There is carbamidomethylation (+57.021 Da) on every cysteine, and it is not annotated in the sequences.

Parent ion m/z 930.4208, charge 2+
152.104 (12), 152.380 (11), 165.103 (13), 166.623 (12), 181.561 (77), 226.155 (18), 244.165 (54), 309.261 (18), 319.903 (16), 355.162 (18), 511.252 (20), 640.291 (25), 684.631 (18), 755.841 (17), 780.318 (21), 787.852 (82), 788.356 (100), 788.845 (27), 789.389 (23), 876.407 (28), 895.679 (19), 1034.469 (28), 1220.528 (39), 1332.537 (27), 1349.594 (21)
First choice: VADPQEGESASPM[Oxidation]VSDPK
Probability: 90%
Modifications: oxidation on M13
Calculated mass: 1858.8255 Da
Precursor mass error: +0.8 ppm
Explained intensity: 65%
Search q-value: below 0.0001
From protein: Tetratricopeptide repeat protein 1 (Ttc1, Q91Z38)
Location: 20-37
Species: Mus musculus
Neutral mass: 1858.827 Da
Assignments: 226.155 y2-H2O+, 244.165 y2+, 355.162 internal PQE, 511.252 b5+, 640.291 b6+, 787.852 y15++, 788.356 y15++ M+1, 789.389 y7+, 876.407 y8+, 1034.469 y10+, 1220.528 y12+, 1332.537 y13-NH3+, 1349.594 y13+

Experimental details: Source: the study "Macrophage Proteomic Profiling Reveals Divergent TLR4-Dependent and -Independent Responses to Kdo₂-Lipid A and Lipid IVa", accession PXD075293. The biological material was derived from Mus musculus. The protease used was trypsin. How were the spectra acquired? On LTQ Orbitrap Elite, using HCD.